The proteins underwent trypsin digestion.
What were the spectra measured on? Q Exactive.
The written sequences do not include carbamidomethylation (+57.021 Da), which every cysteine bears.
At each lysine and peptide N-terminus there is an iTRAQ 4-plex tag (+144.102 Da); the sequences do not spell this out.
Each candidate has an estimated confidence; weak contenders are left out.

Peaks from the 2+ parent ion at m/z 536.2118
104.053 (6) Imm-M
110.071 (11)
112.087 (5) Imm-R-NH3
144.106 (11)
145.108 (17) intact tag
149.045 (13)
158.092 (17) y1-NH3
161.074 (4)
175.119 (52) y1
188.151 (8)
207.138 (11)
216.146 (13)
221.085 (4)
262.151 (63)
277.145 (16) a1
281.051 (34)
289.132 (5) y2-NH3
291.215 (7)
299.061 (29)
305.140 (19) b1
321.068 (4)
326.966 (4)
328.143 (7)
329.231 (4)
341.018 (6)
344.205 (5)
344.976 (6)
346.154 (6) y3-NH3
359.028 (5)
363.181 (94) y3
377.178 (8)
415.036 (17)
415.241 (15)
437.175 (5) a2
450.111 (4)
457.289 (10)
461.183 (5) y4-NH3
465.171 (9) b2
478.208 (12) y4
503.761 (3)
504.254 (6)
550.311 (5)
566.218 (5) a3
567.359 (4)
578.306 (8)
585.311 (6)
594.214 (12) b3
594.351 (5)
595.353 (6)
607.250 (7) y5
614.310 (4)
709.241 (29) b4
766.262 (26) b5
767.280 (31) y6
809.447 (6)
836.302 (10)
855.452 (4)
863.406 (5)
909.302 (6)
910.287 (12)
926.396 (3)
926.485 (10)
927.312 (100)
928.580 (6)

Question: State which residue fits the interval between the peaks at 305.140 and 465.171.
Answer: They sit 160.031 apart, and that matches cysteine (C) with carbamidomethylation (residue mass 160.031).

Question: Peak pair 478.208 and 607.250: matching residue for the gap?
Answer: The spacing of 129.042 matches glutamate (E), whose residue mass is 129.043.

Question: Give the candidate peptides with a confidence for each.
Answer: CCEDGMR
Chance of being right: 0.99

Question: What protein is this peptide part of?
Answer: Complement C3 (C3, P01027), residues 693 to 699 (other genes whose proteins hold it: 1).